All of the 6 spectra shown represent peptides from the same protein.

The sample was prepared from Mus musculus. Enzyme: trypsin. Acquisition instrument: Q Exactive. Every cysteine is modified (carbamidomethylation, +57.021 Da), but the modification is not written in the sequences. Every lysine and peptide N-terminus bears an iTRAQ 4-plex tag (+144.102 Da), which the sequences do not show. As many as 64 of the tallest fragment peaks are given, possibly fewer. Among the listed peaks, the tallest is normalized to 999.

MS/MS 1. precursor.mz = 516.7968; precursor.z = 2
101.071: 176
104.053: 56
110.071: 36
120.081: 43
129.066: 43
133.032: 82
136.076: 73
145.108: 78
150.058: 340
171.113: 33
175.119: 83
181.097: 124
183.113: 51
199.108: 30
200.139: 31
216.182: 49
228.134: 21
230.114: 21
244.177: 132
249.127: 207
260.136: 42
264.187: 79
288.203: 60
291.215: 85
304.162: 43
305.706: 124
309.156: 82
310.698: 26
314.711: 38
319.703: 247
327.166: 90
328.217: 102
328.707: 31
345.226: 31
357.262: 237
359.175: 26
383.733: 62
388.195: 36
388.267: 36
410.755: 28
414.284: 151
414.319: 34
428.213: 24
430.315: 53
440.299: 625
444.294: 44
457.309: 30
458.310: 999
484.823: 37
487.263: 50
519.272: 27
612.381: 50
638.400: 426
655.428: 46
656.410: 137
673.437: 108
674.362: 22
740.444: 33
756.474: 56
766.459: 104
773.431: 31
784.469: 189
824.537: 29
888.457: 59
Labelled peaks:
ion	m/z
y1 +M	150.058
y2 +V	249.127
b1 +V	244.177
b2 +L	357.262
b3 +T	458.310
b5 +PT	656.410
b6 +Q	784.469
y3-H2O	359.175
b3-H2O	440.299
b5-H2O	638.400
b6-H2O	766.459
a1	216.182
a3	430.315
a6	756.474
internal TP-CO	171.113
internal TP-H2O	181.097
internal TP	199.108
internal QV-CO	200.139
internal QV	228.134
internal TQ	230.114
internal PTQ-H2O	309.156
internal PTQ	327.166
internal TPTQ	428.213
Q immonium	101.071
M immonium	104.053
cleaved tag	145.108
ID: VLTPTQVM
ID confidence: 99%

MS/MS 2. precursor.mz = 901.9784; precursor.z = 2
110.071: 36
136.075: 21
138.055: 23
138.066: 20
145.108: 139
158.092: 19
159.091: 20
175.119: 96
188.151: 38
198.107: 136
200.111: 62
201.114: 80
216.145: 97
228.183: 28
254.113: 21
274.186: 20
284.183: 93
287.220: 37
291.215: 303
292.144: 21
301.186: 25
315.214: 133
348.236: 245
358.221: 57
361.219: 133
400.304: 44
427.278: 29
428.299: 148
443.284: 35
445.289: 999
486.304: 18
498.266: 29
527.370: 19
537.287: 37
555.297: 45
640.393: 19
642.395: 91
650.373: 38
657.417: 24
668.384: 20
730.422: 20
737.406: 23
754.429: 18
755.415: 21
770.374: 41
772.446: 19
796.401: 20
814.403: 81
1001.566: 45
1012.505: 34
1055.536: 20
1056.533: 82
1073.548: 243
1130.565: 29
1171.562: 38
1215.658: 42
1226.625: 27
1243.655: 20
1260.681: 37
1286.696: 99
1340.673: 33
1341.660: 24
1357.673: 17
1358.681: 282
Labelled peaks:
ion	m/z
y1 +K	291.215
y2 +G	348.236
y3 +P	445.289
y6 +GLD	730.422
b6	772.446
b8 +WD	1073.548
b9 +G	1130.565
b10 +L	1243.655
b11 +D	1358.681
y1-NH3	274.186
y3-H2O	427.278
b4-NH3	555.297
b5-NH3	668.384
b6-H2O	754.429
b6-NH3	755.415
b8-H2O	1055.536
b10-NH3	1226.625
b11-H2O	1340.673
b11-NH3	1341.660
a10	1215.658
W immonium	159.091
cleaved tag	145.108
ID: RPSSISWDGLDPGK
ID confidence: 90%

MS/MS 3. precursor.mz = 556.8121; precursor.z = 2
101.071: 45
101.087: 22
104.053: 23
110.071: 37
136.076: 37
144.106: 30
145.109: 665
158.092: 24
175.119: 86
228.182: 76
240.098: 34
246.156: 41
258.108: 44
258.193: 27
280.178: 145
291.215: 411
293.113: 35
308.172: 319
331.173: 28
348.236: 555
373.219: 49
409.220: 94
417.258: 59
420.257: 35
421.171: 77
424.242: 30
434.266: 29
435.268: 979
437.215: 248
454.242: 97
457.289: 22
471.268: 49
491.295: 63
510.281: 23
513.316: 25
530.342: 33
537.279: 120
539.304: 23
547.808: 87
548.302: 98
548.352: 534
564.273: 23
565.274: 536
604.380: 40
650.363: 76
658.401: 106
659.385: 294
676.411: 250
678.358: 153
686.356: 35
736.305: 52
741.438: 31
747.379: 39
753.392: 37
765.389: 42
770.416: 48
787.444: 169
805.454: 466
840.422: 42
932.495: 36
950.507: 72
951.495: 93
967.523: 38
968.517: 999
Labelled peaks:
ion	m/z
y1 +K	291.215
y2 +G	348.236
y3 +S	435.268
y4 +L	548.352
y5 +Q	676.411
y6 +E	805.454
b1 +Y	308.172
b2 +E	437.215
b3 +Q	565.274
b4 +L	678.358
b5 +S	765.389
y3-H2O	417.258
y4-H2O	530.342
y5-H2O	658.401
y5-NH3	659.385
y6-H2O	787.444
b5-H2O	747.379
a1	280.178
a2	409.220
a3	537.279
a4	650.363
precursor-H2O++	547.808
precursor-NH3++	548.302
internal EQ-H2O	240.098
internal EQ	258.108
Q immonium	101.071
Y immonium	136.076
cleaved tag	145.109
ID: YEQLSGK
ID confidence: 99%

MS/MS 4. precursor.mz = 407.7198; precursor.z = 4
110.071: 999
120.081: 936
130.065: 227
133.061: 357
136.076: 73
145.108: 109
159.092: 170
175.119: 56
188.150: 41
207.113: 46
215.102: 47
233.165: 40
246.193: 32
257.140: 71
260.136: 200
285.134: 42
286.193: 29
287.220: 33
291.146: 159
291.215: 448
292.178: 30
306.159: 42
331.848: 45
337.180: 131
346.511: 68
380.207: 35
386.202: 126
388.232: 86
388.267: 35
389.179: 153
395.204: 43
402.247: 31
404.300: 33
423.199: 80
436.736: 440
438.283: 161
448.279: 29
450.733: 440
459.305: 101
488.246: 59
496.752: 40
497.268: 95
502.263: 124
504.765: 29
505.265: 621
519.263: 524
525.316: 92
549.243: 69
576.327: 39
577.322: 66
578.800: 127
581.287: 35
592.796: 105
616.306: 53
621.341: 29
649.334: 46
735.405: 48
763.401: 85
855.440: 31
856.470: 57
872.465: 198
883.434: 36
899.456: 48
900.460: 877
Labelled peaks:
ion	m/z
y1 +N	133.061
b1 +F	292.178
b2 +R	448.279
b3 +E	577.322
b4 +W	763.401
b5 +H	900.460
b5++	450.733
b6++ +H	519.263
b6+++	346.511
b7++ +F	592.796
b8++ +L	649.334
y2-NH3	215.102
b5-NH3	883.434
a4	735.405
a5	872.465
internal HF-CO	257.140
internal HF	285.134
H immonium	110.071
F immonium	120.081
W immonium	159.092
cleaved tag	145.108
ID: FREWHHFLVVN
ID confidence: 99%

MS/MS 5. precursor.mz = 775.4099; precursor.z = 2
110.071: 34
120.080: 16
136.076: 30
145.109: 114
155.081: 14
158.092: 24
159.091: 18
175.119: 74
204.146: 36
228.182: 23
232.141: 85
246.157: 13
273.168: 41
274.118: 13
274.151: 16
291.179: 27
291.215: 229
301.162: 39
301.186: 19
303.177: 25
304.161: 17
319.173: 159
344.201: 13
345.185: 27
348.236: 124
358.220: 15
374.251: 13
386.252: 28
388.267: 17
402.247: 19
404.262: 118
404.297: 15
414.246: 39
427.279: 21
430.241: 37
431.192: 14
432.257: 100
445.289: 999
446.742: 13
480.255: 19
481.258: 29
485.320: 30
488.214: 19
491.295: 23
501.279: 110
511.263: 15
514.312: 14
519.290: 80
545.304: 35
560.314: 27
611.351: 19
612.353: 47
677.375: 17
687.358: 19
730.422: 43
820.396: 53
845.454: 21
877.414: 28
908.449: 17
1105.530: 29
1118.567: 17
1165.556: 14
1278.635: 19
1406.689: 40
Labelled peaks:
ion	m/z
y1 +K	291.215
y2 +G	348.236
y3 +P	445.289
y4 +D	560.314
y6 +GL	730.422
y7 +D	845.454
y9 +SW	1118.567
b1 +S	232.141
b2 +S	319.173
b3 +I	432.257
b4 +S	519.290
b6 +WD	820.396
b7 +G	877.414
b9 +LD	1105.530
y3-H2O	427.279
b2-H2O	301.162
b3-H2O	414.246
b4-H2O	501.279
b5-H2O	687.358
a1	204.146
a2	291.179
a3	404.262
a4	491.295
internal PG	155.081
internal SW	274.118
W immonium	159.091
cleaved tag	145.109
ID: SSISWDGLDPGK
ID confidence: 99%

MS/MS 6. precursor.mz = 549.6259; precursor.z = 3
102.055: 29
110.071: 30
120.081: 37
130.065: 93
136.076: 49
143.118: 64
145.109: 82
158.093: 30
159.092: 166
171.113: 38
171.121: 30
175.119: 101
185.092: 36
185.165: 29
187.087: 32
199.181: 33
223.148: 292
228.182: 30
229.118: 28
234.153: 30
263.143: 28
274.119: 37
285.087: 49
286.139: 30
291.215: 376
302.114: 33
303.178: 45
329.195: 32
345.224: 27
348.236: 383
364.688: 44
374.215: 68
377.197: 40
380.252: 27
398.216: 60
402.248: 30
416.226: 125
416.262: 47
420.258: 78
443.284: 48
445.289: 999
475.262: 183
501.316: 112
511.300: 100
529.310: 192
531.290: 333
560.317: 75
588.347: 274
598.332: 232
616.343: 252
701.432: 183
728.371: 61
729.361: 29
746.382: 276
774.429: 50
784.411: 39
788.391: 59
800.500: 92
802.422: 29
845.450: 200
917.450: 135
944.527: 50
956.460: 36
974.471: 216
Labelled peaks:
ion	m/z
y1 +K	291.215
y2 +G	348.236
y3 +P	445.289
y3++	223.148
y4 +D	560.317
y7 +DGL	845.450
b2 +PS	329.195
b3 +S	416.226
b4 +I	529.310
b5 +S	616.343
b6 +W	802.422
b7 +D	917.450
b8 +G	974.471
b3-H2O	398.216
b4-H2O	511.300
b5-H2O	598.332
b6-H2O	784.411
b8-H2O	956.460
a4	501.316
a5	588.347
a6	774.429
internal GL-CO	143.118
internal GL	171.113
internal LD	229.118
internal SW	274.119
internal DGL	286.139
internal WD	302.114
W immonium	159.092
cleaved tag	145.109
ID: PSSISWDGLDPGK
ID confidence: 99%

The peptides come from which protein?
Phosphatidylethanolamine-binding protein 1 (Pebp1, P70296).

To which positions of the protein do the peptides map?
VLTPTQVM (40-47), RPSSISWDGLDPGK (49-62), PSSISWDGLDPGK (50-62), SSISWDGLDPGK (51-62), FREWHHFLVVN (81-91), YEQLSGK (181-187).

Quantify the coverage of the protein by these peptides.
40 out of 187 residues (21%).